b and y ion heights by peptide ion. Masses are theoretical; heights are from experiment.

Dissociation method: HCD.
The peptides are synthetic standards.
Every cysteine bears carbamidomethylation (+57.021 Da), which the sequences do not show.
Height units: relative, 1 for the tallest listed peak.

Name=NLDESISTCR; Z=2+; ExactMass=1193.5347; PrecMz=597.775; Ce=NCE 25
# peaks
175.119, 0.01 (y1+)
228.134, 0.42 (b2+)
335.150, 0.03 (y2+)
343.161, 0.10 (b3+)
436.197, 0.07 (y3+)
472.204, 0.07 (b4+)
484.211, 0.01 (y8++)
523.229, 0.39 (y4+)
540.753, 0.04 (y9++)
559.236, 0.05 (b5+)
636.313, 0.16 (y5+)
672.320, 0.01 (b6+)
723.345, 0.31 (y6+)
759.352, 0.01 (b7+)
852.388, 0.27 (y7+)
967.415, 1.00 (y8+)
1080.499, 0.01 (y9+)

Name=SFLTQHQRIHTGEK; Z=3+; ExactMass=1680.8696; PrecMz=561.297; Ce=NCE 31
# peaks
147.113, 0.19 (y1+)
235.108, 0.28 (b2+)
276.155, 0.03 (y2+)
286.145, 0.02 (y5++)
333.177, 0.05 (y3+)
348.192, 0.04 (b3+)
420.738, 0.02 (y7++)
434.225, 0.09 (y4+)
449.239, 0.05 (b4+)
484.767, 0.06 (y8++)
499.762, 0.02 (b8++)
553.297, 0.15 (y9++)
571.283, 0.04 (y5+)
617.326, 0.12 (y10++)
667.850, 0.68 (y11++)
684.367, 0.02 (y6+)
714.357, 0.03 (b6+)
724.392, 1.00 (y12++)
768.389, 0.09 (b13++)
797.926, 0.04 (y13++)
968.527, 0.03 (y8+)
1105.586, 0.03 (y9+)

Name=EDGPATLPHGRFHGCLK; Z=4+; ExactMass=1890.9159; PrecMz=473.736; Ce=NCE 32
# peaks
147.113, 0.21 (y1+)
245.077, 0.02 (b2+)
260.197, 0.03 (y2+)
371.191, 0.10 (y9+++)
381.192, 0.01 (y6++)
403.542, 0.30 (y10+++)
441.236, 0.06 (y11+++)
474.919, 0.03 (y12+++)
477.249, 0.05 (y4+)
487.753, 0.13 (y8++)
498.598, 0.13 (y13+++)
530.949, 0.08 (y14+++)
556.283, 0.23 (y9++)
588.298, 0.05 (y16+++)
604.809, 1.00 (y10++)
661.351, 0.14 (y11++)
711.875, 0.16 (y12++)
747.393, 0.33 (y13++)
761.376, 0.02 (y6+)
974.499, 0.04 (y8+)

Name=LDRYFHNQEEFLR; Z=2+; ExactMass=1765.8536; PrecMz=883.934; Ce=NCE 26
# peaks
175.119, 0.18 (y1+)
288.203, 0.01 (y2+)
385.219, 0.09 (b3+)
435.271, 0.12 (y3+)
536.762, 0.01 (y8++)
548.283, 0.02 (b4+)
564.314, 0.11 (y4+)
602.281, 0.01 (b9++)
610.296, 0.01 (y9++)
666.802, 0.07 (b10++)
691.828, 0.02 (y10++)
693.357, 0.02 (y5+)
695.351, 0.02 (b5+)
740.336, 0.09 (b11++)
769.879, 1.00 (y11++)
796.878, 0.05 (b12++)
821.415, 0.02 (y6+)
827.392, 0.02 (y12++)
832.410, 0.04 (b6+)
935.458, 0.04 (y7+)
946.453, 0.03 (b7+)
1072.517, 0.05 (y8+)
1074.512, 0.02 (b8+)
1203.554, 0.07 (b9+)
1219.585, 0.03 (y9+)
1332.597, 0.06 (b10+)
1382.649, 0.07 (y10+)
1479.665, 0.02 (b11+)
1592.749, 0.05 (b12+)

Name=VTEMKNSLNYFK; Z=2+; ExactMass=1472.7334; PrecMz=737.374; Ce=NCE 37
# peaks
147.113, 0.69 (y1+)
201.123, 0.45 (b2+)
294.181, 1.00 (y2+)
330.166, 0.30 (b3+)
457.245, 0.32 (y3+)
461.206, 0.07 (b4+)
507.274, 0.10 (y8++)
571.287, 0.41 (y4+)
572.795, 0.10 (y9++)
637.316, 0.06 (y10++)
684.372, 0.16 (y5+)
687.840, 0.11 (y11++)
703.344, 0.20 (b6+)
771.404, 0.35 (y6+)
790.376, 0.09 (b7+)
885.446, 0.71 (y7+)
903.460, 0.06 (b8+)
1013.541, 0.44 (y8+)
1017.503, 0.14 (b9+)
1144.582, 0.25 (y9+)
1273.625, 0.11 (y10+)
1374.672, 0.06 (y11+)

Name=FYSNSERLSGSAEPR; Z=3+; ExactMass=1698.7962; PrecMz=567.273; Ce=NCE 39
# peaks
175.119, 0.20 (y1+)
272.172, 1.00 (y2+)
311.139, 0.05 (b2+)
398.171, 0.01 (b3+)
401.214, 0.02 (y3+)
472.251, 0.03 (y4+)
486.765, 0.05 (y9++)
551.286, 0.03 (y10++)
559.283, 0.02 (y5+)
594.802, 0.06 (y11++)
616.305, 0.08 (y6+)
651.823, 0.10 (y12++)
695.339, 0.60 (y13++)
703.337, 0.13 (y7+)
776.871, 0.16 (y14++)
816.421, 0.09 (y8+)
884.390, 0.01 (b7+)
1084.506, 0.02 (b9+)

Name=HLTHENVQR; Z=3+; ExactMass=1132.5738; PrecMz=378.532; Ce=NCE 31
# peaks
175.119, 0.51 (y1+)
245.132, 0.54 (b4++)
251.150, 0.90 (b2+)
303.178, 0.54 (y2+)
309.653, 0.42 (b5++)
366.675, 0.51 (b6++)
391.699, 0.51 (y6++)
402.246, 0.31 (y3+)
489.257, 0.26 (b4+)
516.289, 0.83 (y4+)
645.331, 1.00 (y5+)

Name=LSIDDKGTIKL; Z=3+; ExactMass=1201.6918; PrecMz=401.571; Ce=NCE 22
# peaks
132.102, 0.03 (y1+)
201.123, 0.14 (b2+)
260.197, 0.03 (y2+)
266.179, 0.01 (y5++)
314.207, 0.01 (b3+)
330.226, 0.01 (y6++)
336.682, 0.01 (b6++)
373.281, 0.01 (y3+)
387.740, 0.11 (y7++)
429.234, 0.02 (b4+)
445.253, 0.13 (y8++)
474.329, 0.01 (y4+)
501.795, 0.46 (y9++)
531.350, 0.04 (y5+)
536.306, 0.06 (b10++)
544.261, 0.01 (b5+)
545.311, 1.00 (y10++)
659.445, 0.01 (y6+)
774.472, 0.02 (y7+)
830.425, 0.03 (b8+)
889.499, 0.06 (y8+)
943.509, 0.01 (b9+)

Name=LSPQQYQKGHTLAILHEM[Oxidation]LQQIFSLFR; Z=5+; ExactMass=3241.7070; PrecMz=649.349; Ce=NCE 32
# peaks
175.119, 0.11 (y1+)
201.123, 0.22 (b2+)
298.176, 0.01 (b3+)
322.187, 0.10 (y2+)
335.190, 0.05 (y5++)
391.732, 0.01 (y6++)
435.271, 0.13 (y3+)
522.303, 0.63 (y4+)
554.293, 0.01 (b5+)
584.299, 0.05 (b10++)
621.338, 0.03 (y15+++)
634.823, 0.02 (b11++)
649.850, 0.34 (y10++)
669.372, 1.00 (y5+)
691.365, 0.03 (b12++)
698.026, 0.06 (b18+++)
726.883, 0.02 (b13++)
735.721, 0.08 (b19+++)
738.401, 0.02 (y18+++)
757.409, 0.08 (y19+++)
778.407, 0.13 (b20+++)
782.456, 0.09 (y6+)
821.093, 0.03 (b21+++)
910.515, 0.04 (y7+)
1046.536, 0.02 (b18++)
1103.078, 0.02 (b19++)
1167.107, 0.02 (b20++)
1167.591, 0.06 (b10+)
1231.136, 0.02 (b21++)

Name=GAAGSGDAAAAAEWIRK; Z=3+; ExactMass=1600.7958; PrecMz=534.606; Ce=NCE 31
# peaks
129.066, 0.59 (b2+)
147.113, 0.07 (y1+)
200.103, 0.16 (b3+)
257.124, 0.05 (b4+)
301.692, 0.02 (y4++)
303.214, 0.10 (y2+)
344.156, 0.02 (b5+)
366.214, 0.01 (y5++)
401.732, 0.03 (y6++)
416.298, 0.08 (y3+)
437.251, 0.05 (y7++)
472.769, 0.09 (y8++)
508.288, 0.15 (y9++)
543.806, 0.25 (y10++)
601.320, 0.12 (y11++)
602.377, 0.21 (y4+)
629.831, 0.46 (y12++)
673.347, 0.47 (y13++)
701.857, 1.00 (y14++)
731.420, 0.21 (y5+)
737.376, 0.59 (y15++)
772.894, 0.01 (y16++)
802.457, 0.36 (y6+)
873.494, 0.48 (y7+)
944.531, 0.47 (y8+)
1015.568, 0.25 (y9+)
1086.605, 0.08 (y10+)
1201.632, 0.02 (y11+)
1258.654, 0.01 (y12+)

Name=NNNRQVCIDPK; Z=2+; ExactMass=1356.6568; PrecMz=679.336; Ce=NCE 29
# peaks
147.113, 0.06 (y1+)
229.093, 0.01 (b2+)
244.166, 0.90 (y2+)
359.193, 0.03 (y3+)
443.701, 0.01 (b7++)
472.277, 0.01 (y4+)
499.237, 0.01 (b4+)
500.243, 0.01 (b8++)
557.757, 0.01 (b9++)
622.314, 0.01 (y10++)
627.296, 0.01 (b5+)
632.307, 0.02 (y5+)
726.364, 0.03 (b6+)
731.376, 0.01 (y6+)
859.434, 0.01 (y7+)
886.395, 0.03 (b7+)
999.479, 0.04 (b8+)
1114.506, 1.00 (b9+)